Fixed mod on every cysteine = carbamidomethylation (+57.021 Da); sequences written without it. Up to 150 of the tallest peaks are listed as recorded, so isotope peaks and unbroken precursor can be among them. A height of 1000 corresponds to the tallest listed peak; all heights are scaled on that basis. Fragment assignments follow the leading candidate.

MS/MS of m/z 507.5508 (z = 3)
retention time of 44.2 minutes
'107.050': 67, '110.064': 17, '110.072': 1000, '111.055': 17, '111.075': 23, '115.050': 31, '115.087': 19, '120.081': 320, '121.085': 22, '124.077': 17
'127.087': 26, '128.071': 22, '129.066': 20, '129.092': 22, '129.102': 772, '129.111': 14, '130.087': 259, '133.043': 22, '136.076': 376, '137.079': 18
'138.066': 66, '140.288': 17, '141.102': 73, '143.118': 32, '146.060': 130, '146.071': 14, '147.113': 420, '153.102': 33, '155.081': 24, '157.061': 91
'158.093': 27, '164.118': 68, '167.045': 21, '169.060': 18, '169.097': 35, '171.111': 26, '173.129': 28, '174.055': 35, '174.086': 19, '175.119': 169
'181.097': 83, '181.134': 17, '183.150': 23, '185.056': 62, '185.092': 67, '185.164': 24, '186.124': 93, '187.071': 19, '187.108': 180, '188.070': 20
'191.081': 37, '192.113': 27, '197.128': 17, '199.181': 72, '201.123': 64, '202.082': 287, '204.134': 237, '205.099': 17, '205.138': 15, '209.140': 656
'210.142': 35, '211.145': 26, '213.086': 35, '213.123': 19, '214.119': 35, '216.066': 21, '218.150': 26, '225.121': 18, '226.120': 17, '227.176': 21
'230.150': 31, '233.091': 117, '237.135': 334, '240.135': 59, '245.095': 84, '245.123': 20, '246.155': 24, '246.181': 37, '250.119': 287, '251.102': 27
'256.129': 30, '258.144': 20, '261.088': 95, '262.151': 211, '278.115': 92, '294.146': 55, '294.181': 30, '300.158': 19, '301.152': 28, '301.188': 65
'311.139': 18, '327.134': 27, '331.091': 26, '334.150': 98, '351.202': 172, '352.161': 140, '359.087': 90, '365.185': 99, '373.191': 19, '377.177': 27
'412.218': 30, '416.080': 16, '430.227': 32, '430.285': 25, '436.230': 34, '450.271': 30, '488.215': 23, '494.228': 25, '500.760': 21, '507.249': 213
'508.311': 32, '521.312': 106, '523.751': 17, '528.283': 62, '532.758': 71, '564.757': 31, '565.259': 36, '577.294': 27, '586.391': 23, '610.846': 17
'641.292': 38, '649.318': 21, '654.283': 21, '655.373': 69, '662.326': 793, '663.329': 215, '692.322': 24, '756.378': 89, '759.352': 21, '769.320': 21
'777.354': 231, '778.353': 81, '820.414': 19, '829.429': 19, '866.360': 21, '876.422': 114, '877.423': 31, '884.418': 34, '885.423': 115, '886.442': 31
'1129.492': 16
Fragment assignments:
147.113: y1 +K
294.146: y2 +M[Oxidation]
365.185: y3 +A
494.228: y4 +E
641.292: y5 +F
884.418: y7 +KD
564.757: y9^2+ +PM[Oxidation]
278.115: b2 +NY
129.102: y1-H2O
130.087: y1-NH3
230.150: y2-CH4SO
301.188: y3-CH4SO
430.227: y4-CH4SO
577.294: y5-CH4SO
692.322: y6-CH4SO
532.758: y9-CH4SO^2+
261.088: b2-NH3
250.119: a2
120.081: immonium F
136.076: immonium Y
121.085: immonium F isotope
137.079: immonium Y isotope
565.259: y9^2+ isotope
Proposed sequence: NYDPM[Oxidation]KDFEAM[Oxidation]K - 99%
Modifications: oxidation on M5 and oxidation on M11; Chemical formula: C65H97N15O23S2; Precursor mass error: -1.1 ppm; Bond coverage: 8 of 11; Observed mass: 1519.631 Da; Stretches of unproven order: N1-Y2, P4-M5, K6-D7

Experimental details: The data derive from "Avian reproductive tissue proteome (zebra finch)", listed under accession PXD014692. The sample is from Taeniopygia guttata. Sample details: run type: fraction series; extract: RIPA buffer protein extract, SDS-PAGE in-gel tryptic digest. Proteolysis was carried out with trypsin. Run on Q Exactive, fragmented with HCD.